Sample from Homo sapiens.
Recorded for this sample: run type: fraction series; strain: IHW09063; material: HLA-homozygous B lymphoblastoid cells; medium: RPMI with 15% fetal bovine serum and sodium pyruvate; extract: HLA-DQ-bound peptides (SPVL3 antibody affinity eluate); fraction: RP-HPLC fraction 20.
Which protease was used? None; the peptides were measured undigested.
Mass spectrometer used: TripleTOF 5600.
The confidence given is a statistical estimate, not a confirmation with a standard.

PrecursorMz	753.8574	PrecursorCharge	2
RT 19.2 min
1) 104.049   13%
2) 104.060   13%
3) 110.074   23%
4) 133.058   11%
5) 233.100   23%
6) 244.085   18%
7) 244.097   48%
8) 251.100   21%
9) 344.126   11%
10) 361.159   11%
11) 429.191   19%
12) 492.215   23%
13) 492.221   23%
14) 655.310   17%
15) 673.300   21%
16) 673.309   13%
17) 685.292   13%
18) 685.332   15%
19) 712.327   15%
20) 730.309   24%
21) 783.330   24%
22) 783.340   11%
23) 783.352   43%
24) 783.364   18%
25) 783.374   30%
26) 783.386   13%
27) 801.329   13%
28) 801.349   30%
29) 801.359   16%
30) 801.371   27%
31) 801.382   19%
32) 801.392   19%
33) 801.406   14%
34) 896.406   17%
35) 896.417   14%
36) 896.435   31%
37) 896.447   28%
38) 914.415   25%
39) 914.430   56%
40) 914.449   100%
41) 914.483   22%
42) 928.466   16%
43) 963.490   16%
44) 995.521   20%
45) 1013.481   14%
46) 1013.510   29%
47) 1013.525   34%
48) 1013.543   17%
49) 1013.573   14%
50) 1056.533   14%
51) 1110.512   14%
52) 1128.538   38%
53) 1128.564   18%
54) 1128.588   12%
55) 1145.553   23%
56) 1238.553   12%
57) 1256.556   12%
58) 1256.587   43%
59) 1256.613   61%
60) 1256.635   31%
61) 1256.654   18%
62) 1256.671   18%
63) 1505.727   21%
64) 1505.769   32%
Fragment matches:
imm H	110.074
y2-H2O	233.100
y2	251.100
y3-H2O	361.159
internal HYGA	429.191
b5-H2O	492.221
b6	673.300
b13-H2O^2	685.332
b7-H2O	712.327
b7	730.309
b8-H2O	783.340
b8	801.349
b9-H2O	896.435
b9	914.430
b10-H2O	995.521
b10	1013.510
b11-H2O	1110.512
b11	1128.538
b12-H2O	1238.553
b12	1256.587
Candidates:
1. EAATHYGAIVDQMT | 0.99
Formula: C64H99N17O23S | Intensity explained: 32% | Bonds covered: 7 of 13 | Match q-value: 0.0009 | Protein match: Lysosomal alpha-mannosidase (MAN2B1, O00754) | Residues: 160-173 | Neutral mass: 1505.700 Da | Order not shown by the fragments: E1-Y6, M13-T14